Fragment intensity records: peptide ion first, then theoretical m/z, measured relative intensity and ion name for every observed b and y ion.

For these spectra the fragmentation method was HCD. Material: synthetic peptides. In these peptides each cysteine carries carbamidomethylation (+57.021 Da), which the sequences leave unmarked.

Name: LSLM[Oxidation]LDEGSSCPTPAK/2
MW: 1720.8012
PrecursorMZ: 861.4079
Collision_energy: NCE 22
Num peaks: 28
147.1128 8 y1
201.1234 3 b2
314.2074 9 b3
315.2027 69 y3
416.2504 3 y4
461.2428 55 b4
513.3031 45 y5
574.3269 26 b5
673.3338 24 y6
689.3538 26 b6
704.8078 48 y13^2
760.3658 27 y7
761.3498 100 y14^2
804.8658 21 y15^2
818.3964 23 b7
847.3978 24 y8
875.4179 8 b8
904.4193 80 y9
962.4500 8 b9
1033.4619 45 y10
1049.4819 6 b10
1148.4888 95 y11
1209.5126 16 b11
1261.5729 72 y12
1407.6130 30 b13
1408.6083 28 y13
1521.6924 1 y14
1575.7029 7 b15

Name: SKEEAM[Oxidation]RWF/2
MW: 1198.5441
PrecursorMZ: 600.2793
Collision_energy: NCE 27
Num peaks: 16
166.0863 4 y1
216.1343 57 b2
345.1768 21 b3
352.1656 5 y2
424.7002 5 b7^2
474.2195 11 b4
508.2667 10 y3
517.7398 30 b8^2
545.2566 6 b5
556.7633 23 y8^2
655.3021 12 y4
692.2920 2 b6
726.3392 27 y5
848.3931 6 b7
855.3818 42 y6
984.4244 100 y7

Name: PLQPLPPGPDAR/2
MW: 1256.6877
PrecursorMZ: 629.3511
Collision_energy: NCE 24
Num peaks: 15
211.1441 10 b2
246.1561 8 y2
339.2027 71 b3
355.1850 12 y7^2
436.2554 3 b4
460.2534 3 y9^2
524.2827 17 y10^2
549.3395 20 b5
612.3100 5 y6
646.3923 1 b6
709.3628 41 y7
822.4468 3 y8
919.4996 100 y9
1012.5462 4 b10
1047.5582 4 y10

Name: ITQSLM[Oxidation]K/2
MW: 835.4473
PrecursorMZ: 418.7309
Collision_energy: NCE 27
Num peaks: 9
147.1128 34 y1
215.1390 47 b2
294.1482 21 y2
311.6651 3 y5^2
362.1889 8 y6^2
407.2323 10 y3
494.2643 55 y4
622.3229 59 y5
723.3705 100 y6

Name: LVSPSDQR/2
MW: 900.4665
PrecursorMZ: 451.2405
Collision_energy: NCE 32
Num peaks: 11
175.1190 4 y1
213.1598 32 b2
300.1918 7 b3
301.6483 31 y5^2
303.1775 47 y2
345.1643 11 y6^2
418.2045 3 y3
505.2365 16 y4
602.2892 38 y5
689.3213 100 y6
788.3897 8 y7

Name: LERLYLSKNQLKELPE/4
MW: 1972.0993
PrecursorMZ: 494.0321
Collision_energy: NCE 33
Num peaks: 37
148.0604 12 y1
200.1212 2 b3^2
243.1339 6 b2
245.1132 100 y2
256.6632 2 b4^2
338.1949 7 b5^2
358.1973 4 y3
394.7369 2 b6^2
399.2350 15 b3
438.2529 3 b7^2
485.7638 1 y8^2
496.2962 2 b12^3
502.3004 4 b8^2
512.3191 14 b4
539.3104 39 b13^3
549.8113 2 y9^2
559.3218 8 b9^2
577.0051 58 b14^3
577.6649 18 y14^3
593.3273 7 y10^2
609.3560 5 b15^3
615.3348 12 y5
620.6790 10 y15^3
623.3511 15 b10^2
649.8694 4 y11^2
675.3824 46 b5
679.8932 19 b11^2
728.4189 3 y6
743.9407 21 b12^2
788.4665 21 b6
808.4620 36 b13^2
856.4775 2 y7
865.0040 1 b14^2
875.4985 13 b7
970.5204 2 y8
1003.5935 5 b8
1117.6365 2 b9

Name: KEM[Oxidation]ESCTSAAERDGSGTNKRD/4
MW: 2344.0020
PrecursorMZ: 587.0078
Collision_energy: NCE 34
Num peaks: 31
266.6455 2 y4^2
311.1311 5 b5^2
317.1694 2 y5^2
345.6801 3 y6^2
417.7068 6 y8^2
418.2408 2 y3
435.8763 3 y12^3
459.5553 11 y13^3
488.5659 17 y14^3
522.2485 8 y15^3
532.2838 6 y4
534.2228 9 b4
553.2709 5 y10^2
575.5920 3 y16^3
604.6027 2 y17^3
617.7922 17 y11^2
621.2549 18 b5
633.3315 2 y5
653.3107 60 y12^2
688.8293 85 y13^2
696.6287 5 y19^3
732.3453 100 y14^2
739.6429 3 y20^3
756.3087 3 b13^2
781.2855 12 b6
782.8691 38 y15^2
834.4064 3 y8
862.8845 6 y16^2
882.3332 6 b7
906.4005 5 y17^2
970.9218 3 y18^2

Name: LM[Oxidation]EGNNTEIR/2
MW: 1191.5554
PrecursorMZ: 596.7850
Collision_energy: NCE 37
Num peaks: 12
175.1190 25 y1
261.1267 15 b2
288.2030 35 y2
390.1693 3 b3
417.2456 8 y3
518.2933 12 y4
540.2429 2 y9^2
632.3362 13 y5
746.3792 13 y6
803.4006 60 y7
932.4432 100 y8
1079.4786 4 y9